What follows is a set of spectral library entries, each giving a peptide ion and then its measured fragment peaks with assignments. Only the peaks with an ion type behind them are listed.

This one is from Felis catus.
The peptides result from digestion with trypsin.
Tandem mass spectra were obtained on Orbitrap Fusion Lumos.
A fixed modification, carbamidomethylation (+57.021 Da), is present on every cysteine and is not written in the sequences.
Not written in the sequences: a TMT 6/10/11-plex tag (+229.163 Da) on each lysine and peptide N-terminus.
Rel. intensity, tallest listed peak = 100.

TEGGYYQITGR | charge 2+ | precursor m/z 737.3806
mz 101.070 intens 12 imm(Q)
mz 136.075 intens 57 imm(Y)
mz 175.118 intens 53 y1
mz 230.169 intens 68 cleaved tag
mz 303.223 intens 17 a1
mz 331.217 intens 23 b1
mz 333.187 intens 23 y3
mz 460.260 intens 41 b2
mz 728.373 intens 38 prec-H2O++
mz 900.425 intens 72 b6
mz 1000.493 intens 24 a7
mz 1014.496 intens 68 y9
mz 1028.484 intens 100 b7
mz 1141.557 intens 22 b8
mz 1143.541 intens 33 y10
P(correct): 99%

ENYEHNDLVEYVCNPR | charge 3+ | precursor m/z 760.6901
mz 110.071 intens 25 imm(H)
mz 136.075 intens 6 imm(Y)
mz 230.169 intens 6 cleaved tag
mz 255.144 intens 7 y2-NH3
mz 272.170 intens 8 y2
mz 367.134 intens 7 int(HND)
mz 451.712 intens 27 b5++
mz 473.254 intens 8 b2
mz 508.734 intens 16 b6++
mz 546.244 intens 9 y4
mz 557.241 intens 7 b7-H2O++
mz 557.734 intens 20 b7-NH3++
mz 566.247 intens 100 b7++
mz 608.322 intens 9 a3
mz 622.789 intens 14 b8++
mz 636.317 intens 14 b3
mz 645.310 intens 9 y5
mz 736.844 intens 5 b10++
mz 737.361 intens 9 a4
mz 765.359 intens 51 b4
mz 808.374 intens 22 y6
mz 902.420 intens 6 b5
mz 937.416 intens 41 y7
mz 1036.485 intens 30 y8
mz 1149.569 intens 11 y9
mz 1264.593 intens 10 y10
mz 1378.637 intens 10 y11
P(correct): 99%

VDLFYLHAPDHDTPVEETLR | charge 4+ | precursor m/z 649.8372
mz 110.071 intens 67 imm(H)
mz 120.080 intens 16 imm(F)
mz 136.075 intens 38 imm(Y)
mz 175.118 intens 15 y1
mz 181.108 intens 8 int(HA-CO)
mz 209.102 intens 13 int(HA)
mz 253.092 intens 10 int(DH)
mz 389.249 intens 9 y3
mz 421.182 intens 9 int(HAPD)
mz 422.231 intens 19 y7++
mz 444.264 intens 34 b2
mz 465.171 intens 16 int(PDHD)
mz 518.292 intens 20 y4
mz 551.612 intens 29 b12+++
mz 557.348 intens 39 b3
mz 559.314 intens 23 b7++
mz 594.833 intens 20 b8++
mz 598.797 intens 8 y10++
mz 647.334 intens 58 y5
mz 676.421 intens 11 a4
mz 700.872 intens 33 b10++
mz 704.416 intens 79 b4
mz 704.837 intens 8 y12++
mz 740.355 intens 9 y13++
mz 746.402 intens 35 y6
mz 826.914 intens 12 b12++
mz 839.483 intens 11 a5
mz 843.454 intens 100 y7
mz 867.478 intens 76 b5
mz 944.501 intens 20 y8
mz 980.561 intens 59 b6
mz 1059.527 intens 14 y9
mz 1117.620 intens 11 b7
mz 1188.654 intens 8 b8
mz 1408.664 intens 9 y12
P(correct): 99%

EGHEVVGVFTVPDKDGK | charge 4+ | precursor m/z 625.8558
mz 102.054 intens 5 imm(E)
mz 110.071 intens 5 imm(H)
mz 120.080 intens 6 imm(F)
mz 230.169 intens 10 cleaved tag
mz 277.149 intens 29 b3++
mz 341.670 intens 100 b4++
mz 373.224 intens 4 y6+++
mz 391.204 intens 44 b5++
mz 416.232 intens 7 b2
mz 433.295 intens 20 y2
mz 440.738 intens 9 b6++
mz 453.293 intens 23 y4++
mz 469.249 intens 44 b7++
mz 518.782 intens 6 b8++
mz 525.296 intens 5 a3
mz 553.291 intens 24 b3
mz 559.332 intens 93 y6++
mz 608.866 intens 17 y7++
mz 633.836 intens 5 b10-H2O++
mz 659.390 intens 25 y8++
mz 682.333 intens 23 b4
mz 685.370 intens 6 int(PDKD)
mz 732.924 intens 32 y9++
mz 781.399 intens 9 b5
mz 782.458 intens 6 y10++
mz 810.967 intens 24 y11++
mz 860.501 intens 11 y12++
mz 880.467 intens 4 b6
mz 937.490 intens 9 b7
mz 1117.656 intens 26 y6
P(correct): 99%